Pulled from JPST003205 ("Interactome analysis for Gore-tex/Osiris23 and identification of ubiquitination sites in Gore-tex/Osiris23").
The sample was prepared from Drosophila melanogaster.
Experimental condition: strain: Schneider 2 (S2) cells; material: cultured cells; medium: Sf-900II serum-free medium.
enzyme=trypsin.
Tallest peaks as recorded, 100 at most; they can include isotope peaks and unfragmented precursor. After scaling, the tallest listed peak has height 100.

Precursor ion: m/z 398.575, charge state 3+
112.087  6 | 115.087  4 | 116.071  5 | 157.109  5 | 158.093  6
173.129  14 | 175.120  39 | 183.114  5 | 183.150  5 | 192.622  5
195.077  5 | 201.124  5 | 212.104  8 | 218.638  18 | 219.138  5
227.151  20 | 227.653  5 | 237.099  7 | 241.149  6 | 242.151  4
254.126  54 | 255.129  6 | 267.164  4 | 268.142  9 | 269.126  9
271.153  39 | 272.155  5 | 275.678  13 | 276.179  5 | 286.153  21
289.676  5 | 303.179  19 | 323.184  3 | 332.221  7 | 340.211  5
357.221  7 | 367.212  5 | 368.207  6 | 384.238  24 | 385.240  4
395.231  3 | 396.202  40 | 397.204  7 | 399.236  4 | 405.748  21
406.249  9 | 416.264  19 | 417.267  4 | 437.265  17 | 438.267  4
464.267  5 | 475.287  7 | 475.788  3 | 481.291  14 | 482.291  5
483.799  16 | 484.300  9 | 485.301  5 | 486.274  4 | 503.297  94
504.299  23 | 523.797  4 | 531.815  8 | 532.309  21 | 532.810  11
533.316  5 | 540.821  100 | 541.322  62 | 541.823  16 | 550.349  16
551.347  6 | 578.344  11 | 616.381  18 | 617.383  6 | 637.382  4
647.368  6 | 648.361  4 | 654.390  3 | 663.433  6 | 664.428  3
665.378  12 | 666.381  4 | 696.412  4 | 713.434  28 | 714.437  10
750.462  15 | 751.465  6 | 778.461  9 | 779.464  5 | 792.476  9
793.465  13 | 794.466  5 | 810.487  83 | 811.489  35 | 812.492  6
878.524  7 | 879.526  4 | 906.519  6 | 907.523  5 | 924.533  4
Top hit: INRPPLSLQR
Reliability: very high, 99%
Elemental formula: C52H92N18O14; Monoisotopic mass: 1192.7040 Da; Intensity explained: 73%; Bond coverage: 9 of 9; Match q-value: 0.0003; Precursor neutral mass: 1192.703 Da
Assigned peaks:
y1	175.120
y2	303.179
y3	416.264
y4	503.297
y5	616.381
y6	713.434
y6++	357.221
y7	810.487
y7++	405.748
y8++	483.799
y9++	540.821
b3	384.238
b3++	192.622
b4	481.291
b4++	241.149
b5	578.344
b5++	289.676
b7	778.461
y1-H2O	157.109
y1-NH3	158.093
y2-NH3	286.153
y4-NH3	486.274
y6-NH3	696.412
y7-H2O	792.476
y7-NH3	793.465
y8-NH3++	475.287
y9-H2O++	531.815
y9-NH3++	532.309
b3-NH3	367.212
b4-NH3	464.267
a5	550.349
a7	750.462
int. LS-CO	173.129
int. LS-H2O	183.114
int. LS	201.124
int. LQ	242.151
int. NR	271.153
int. NRP	368.207
int. PPLS	395.231
imm(R-NH3)	112.087
int. NR isotope	272.155
b3 isotope	385.240
y7++ isotope	406.249
y3 isotope	417.267
y8-NH3++ isotope	475.788
b4 isotope	482.291
y8++ isotope	484.300
y4 isotope	504.299
y9-NH3++ isotope	532.810
y9-NH3++ 2nd isotope	533.316
y9++ isotope	541.322
y9++ 2nd isotope	541.823
y5 isotope	617.383
y6 isotope	714.437
a7 isotope	751.465
b7 isotope	779.464
y7-NH3 isotope	794.466
y7 isotope	811.489
y7 2nd isotope	812.492